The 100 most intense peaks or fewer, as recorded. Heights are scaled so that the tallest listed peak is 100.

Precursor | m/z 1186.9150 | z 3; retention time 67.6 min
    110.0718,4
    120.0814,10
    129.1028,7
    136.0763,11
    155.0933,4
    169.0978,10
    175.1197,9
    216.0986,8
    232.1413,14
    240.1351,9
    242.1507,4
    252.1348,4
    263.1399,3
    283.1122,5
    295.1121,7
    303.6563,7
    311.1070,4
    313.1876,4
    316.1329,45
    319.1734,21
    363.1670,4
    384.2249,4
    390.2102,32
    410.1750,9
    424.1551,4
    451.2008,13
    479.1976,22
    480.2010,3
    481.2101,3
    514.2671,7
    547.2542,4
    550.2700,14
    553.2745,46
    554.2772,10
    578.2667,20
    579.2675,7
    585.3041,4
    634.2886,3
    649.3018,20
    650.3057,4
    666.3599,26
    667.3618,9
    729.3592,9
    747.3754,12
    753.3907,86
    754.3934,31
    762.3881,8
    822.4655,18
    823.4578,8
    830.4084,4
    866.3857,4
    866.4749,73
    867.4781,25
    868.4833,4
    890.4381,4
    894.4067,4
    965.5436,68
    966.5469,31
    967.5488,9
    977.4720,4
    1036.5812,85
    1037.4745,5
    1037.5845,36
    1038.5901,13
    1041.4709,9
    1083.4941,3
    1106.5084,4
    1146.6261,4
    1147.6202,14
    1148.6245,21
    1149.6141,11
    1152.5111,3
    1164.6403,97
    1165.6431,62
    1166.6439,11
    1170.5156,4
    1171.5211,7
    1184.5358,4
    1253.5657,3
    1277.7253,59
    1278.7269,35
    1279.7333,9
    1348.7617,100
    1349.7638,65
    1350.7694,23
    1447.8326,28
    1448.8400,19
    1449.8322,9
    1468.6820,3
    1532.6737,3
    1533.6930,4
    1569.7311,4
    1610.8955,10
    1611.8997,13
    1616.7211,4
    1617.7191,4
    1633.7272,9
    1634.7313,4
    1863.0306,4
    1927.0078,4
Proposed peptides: {"EKMTQIMFETFSC(+57.02)PAMYVSIQAVLSLYASGR": "high, 90%"}
PTMs: carbamidomethylation on C13
Elemental formula: C158H248N38O47S4
Intensity explained: 61%
Bond coverage: 12 of 30
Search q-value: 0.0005
Order taken from the database: E1-S19
Identified fragments: imm F (120.0814); imm Y (136.0763); PA internal (169.0978); y1 (175.1197); ASG internal (216.0986); y2 (232.1413); b2-H2O (240.1351); QI internal (242.1507); YV internal (263.1399); MY internal (295.1121); IQA internal (313.1876); y3 (319.1734); y4 (390.2102); MYVS internal (481.2101); y5 (553.2745); y5 iso1 (554.2772); PAMYVS internal (649.3018); PAMYVS internal iso1 (650.3057); y6 (666.3599); y6 iso1 (667.3618); y7 (753.3907); y7 iso1 (754.3934); y8 (866.4749); y8 iso1 (867.4781); y8 iso2 (868.4833); y9 (965.5436); y9 iso1 (966.5469); y9 iso2 (967.5488); y10 (1036.5812); y10 iso1 (1037.5845); y10 iso2 (1038.5901); y11-H2O (1146.6261); y11-NH3 (1147.6202); y11 (1164.6403); y11 iso1 (1165.6431); y11 iso2 (1166.6439); b21-NH3^2 (1253.5657); y12 (1277.7253); y12 iso1 (1278.7269); y12 iso2 (1279.7333)

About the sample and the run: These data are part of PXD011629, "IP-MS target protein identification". Sample conditions: material: SDS-PAGE gel band of immunoprecipitate; treatment: immunoprecipitation with monoclonal antibody; extract: antibody pull-down, in-gel digest. The peptides result from digestion with trypsin. The spectra were recorded with HCD fragmentation.